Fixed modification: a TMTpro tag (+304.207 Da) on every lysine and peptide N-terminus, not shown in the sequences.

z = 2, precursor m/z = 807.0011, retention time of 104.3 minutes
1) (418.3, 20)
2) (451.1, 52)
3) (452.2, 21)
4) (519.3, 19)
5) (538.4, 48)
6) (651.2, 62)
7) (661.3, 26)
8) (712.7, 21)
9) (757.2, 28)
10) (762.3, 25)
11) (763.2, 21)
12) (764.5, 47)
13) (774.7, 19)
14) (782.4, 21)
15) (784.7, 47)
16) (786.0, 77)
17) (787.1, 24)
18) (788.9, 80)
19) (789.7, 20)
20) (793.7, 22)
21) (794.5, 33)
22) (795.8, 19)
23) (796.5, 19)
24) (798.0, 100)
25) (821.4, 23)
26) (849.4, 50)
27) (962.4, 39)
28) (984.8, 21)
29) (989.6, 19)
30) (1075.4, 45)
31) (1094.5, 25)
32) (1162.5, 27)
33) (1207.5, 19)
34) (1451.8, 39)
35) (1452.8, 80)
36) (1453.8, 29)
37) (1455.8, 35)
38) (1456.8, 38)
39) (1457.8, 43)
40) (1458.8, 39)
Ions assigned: y1 (451.1); y1 iso1 (452.2); b2 (519.3); y2 (538.4); y3 (651.2); y4 (764.5); prec-H2O 2+ (798.0); a5 (821.4); b5 (849.4); b6 (962.4); b7 (1075.4); y7 (1094.5); b8 (1162.5); y8 (1207.5)
Ranking: {"TLSGWILSK": "99%"}
Modified residues: only the fixed ones
Theoretical neutral mass: 1611.9845 Da
Cleavages seen: 6 of 8
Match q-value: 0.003
From protein: Calnexin (CANX, P27824)
Species: Homo sapiens
Neutral mass: 1611.988 Da
Residues the ladder does not order: S3-W5

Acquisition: organism=Homo sapiens. Sample details: strain: THP-1; material: cells, anti-FLAG immunoprecipitate; treatment: anti-FLAG pull-down; mixed bait: parental, FLAG-KANSL2, FLAG-KANSL3, FLAG-KAT8. The proteins were cleaved with trypsin. Instrument and fragmentation method: Orbitrap Fusion Lumos, CID. Low-resolution MS/MS; allow 0.5 m/z on fragment masses.